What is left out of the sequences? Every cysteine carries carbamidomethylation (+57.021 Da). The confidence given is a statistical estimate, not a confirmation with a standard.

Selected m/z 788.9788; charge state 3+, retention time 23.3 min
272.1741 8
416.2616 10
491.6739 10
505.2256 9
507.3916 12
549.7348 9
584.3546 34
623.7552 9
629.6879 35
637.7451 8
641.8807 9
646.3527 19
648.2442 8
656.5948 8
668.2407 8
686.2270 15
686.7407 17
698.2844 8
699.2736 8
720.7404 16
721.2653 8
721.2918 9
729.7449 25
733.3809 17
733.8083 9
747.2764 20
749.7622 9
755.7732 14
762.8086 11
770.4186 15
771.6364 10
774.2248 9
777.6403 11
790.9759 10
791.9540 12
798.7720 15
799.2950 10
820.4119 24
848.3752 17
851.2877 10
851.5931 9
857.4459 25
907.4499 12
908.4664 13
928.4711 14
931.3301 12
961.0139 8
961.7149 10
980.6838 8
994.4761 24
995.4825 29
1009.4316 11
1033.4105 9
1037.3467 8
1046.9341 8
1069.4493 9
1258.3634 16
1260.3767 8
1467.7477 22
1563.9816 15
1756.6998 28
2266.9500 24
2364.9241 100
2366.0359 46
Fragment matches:
- y3, 416.2616
- y5, 646.3527
- y6, 733.3809
- y7, 820.4119
- y8, 907.4499
- y9, 994.4761
- b10, 1258.3634
- b10++, 629.6879
- b11++, 686.2270
- b12++, 729.7449
- b12-H2O++, 720.7404
- b15-H2O++, 851.2877
- b19-H3PO4++, 1046.9341
- prec, 2364.9241
- y9 isotope, 995.4825
Leading candidate: IHQDS[+79.9663]ES[+79.9663]GDELSSSSTEQIR
Conf.: fairly confident
Modified residues: phosphorylation on S5 and phosphorylation on S7
Elemental formula: C87H143N27O46P2
Theoretical neutral mass: 2363.9156 Da
Protein's organism: Homo sapiens
Measured neutral mass: 2363.915 Da
Stretches of unproven order: I1-E10, T16-E17, Q18-R20

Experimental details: Derived from Homo sapiens. Lysate digested with EasyPep Mini kit; phosphopeptides enriched with High-Select TiO2 kit; LC-MS/MS. The digestion used trypsin.